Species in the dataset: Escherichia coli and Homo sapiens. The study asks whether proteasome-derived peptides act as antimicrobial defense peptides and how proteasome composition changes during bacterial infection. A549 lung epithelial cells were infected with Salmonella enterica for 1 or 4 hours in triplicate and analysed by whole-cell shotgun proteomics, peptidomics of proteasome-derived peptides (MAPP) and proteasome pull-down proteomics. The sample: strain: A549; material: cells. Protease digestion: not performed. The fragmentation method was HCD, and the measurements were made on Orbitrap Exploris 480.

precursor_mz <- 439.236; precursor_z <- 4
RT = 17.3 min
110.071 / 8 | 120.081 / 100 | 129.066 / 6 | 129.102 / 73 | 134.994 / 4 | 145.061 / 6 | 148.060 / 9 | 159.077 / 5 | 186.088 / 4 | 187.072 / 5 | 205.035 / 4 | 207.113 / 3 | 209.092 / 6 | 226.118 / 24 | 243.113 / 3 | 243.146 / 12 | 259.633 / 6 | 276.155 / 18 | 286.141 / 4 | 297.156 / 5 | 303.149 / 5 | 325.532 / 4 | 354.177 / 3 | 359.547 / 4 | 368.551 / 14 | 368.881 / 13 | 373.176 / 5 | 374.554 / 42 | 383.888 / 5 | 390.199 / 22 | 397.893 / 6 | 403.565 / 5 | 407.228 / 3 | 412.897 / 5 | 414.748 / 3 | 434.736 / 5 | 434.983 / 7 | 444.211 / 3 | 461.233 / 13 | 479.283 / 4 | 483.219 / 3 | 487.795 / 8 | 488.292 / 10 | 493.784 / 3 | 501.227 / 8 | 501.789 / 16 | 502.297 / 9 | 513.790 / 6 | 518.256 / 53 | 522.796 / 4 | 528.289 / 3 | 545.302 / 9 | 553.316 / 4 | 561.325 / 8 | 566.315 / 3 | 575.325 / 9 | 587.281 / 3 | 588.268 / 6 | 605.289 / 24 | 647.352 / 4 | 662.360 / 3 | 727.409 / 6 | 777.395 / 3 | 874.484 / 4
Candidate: FKKGQKVGEFSGANKE
Estimated confidence: 90%
PTMs: none; Molecular formula: C78H124N22O24; Monoisotopic mass: 1752.9159 Da; Share of listed intensity explained: 54%; Cleavages seen: 7 of 15; Species: Homo sapiens; Order not shown by the fragments: F1-E9
Annotation:
120.081 immonium F
518.256 y5
605.289 y6
390.199 y3
276.155 y2
501.789 b9^2
461.233 y4
243.146 int NK
575.325 b10^2
148.060 y1
501.227 y5-NH3
434.983 precursor-NH3^4
259.633 y5^2
129.066 int GA
588.268 y6-NH3
145.061 int SG
434.736 precursor-H2O^4
373.176 y3-NH3
159.077 int GE-CO
187.072 int GE
383.888 b10^3
412.897 b11^3
303.149 y6^2
647.352 b12^2
286.141 int VGE
186.088 int GQ
587.281 y6-H2O
566.315 b10-H2O^2
444.211 y4-NH3